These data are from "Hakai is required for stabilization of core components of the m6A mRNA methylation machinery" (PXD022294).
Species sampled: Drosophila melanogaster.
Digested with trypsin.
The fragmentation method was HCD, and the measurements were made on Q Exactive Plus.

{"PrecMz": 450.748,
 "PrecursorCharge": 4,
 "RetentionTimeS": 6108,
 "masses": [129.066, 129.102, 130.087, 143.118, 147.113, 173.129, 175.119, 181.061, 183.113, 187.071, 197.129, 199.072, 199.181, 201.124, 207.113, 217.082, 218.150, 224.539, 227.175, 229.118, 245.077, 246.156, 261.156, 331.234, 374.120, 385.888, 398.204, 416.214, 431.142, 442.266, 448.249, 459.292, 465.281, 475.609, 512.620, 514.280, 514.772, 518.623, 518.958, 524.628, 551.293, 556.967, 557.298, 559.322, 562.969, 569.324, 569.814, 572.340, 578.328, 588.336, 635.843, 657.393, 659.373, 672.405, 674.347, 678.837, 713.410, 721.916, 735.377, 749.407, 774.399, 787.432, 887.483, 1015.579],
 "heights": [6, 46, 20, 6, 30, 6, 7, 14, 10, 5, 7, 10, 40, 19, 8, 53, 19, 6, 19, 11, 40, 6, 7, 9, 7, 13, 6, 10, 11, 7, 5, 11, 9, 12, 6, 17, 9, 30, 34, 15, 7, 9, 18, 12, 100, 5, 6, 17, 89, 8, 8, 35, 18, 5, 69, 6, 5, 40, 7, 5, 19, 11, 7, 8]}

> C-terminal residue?
K (lysine).

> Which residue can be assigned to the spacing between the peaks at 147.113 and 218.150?
The difference is 71.037, which corresponds to alanine (A), residue mass 71.037.

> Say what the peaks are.
y1-18 = 129.102, y1-17 = 130.087, y1 = 147.113, a2 = 201.124, y2 = 218.150, b2 = 229.118, y3 = 331.234, int DEE = 374.120, int DEEG = 431.142, y4-17 = 442.266, b8-18^2 = 448.249, y4 = 459.292, y14^3 = 524.628, y15^3 = 562.969, y10^2 = 572.340, y5 = 588.336, y12^2 = 657.393, y6 = 659.373, y13^2 = 721.916, b13^2 = 735.377, y7 = 774.399, y8 = 887.483, y9 = 1015.579

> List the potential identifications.
- LDEEGIKKLDAEQIAK | very strong, 99%

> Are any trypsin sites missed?
2 skipped, after K7 and K8.

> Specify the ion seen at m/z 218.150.
The signal at m/z 218.150 corresponds to y2, namely the last 2 residues (AK), charge 1+.

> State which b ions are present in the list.
b2 and b13.

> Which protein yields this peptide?
Eukaryotic translation initiation factor 3 subunit A (eIF3a, Q9VN25), residues 659 to 674.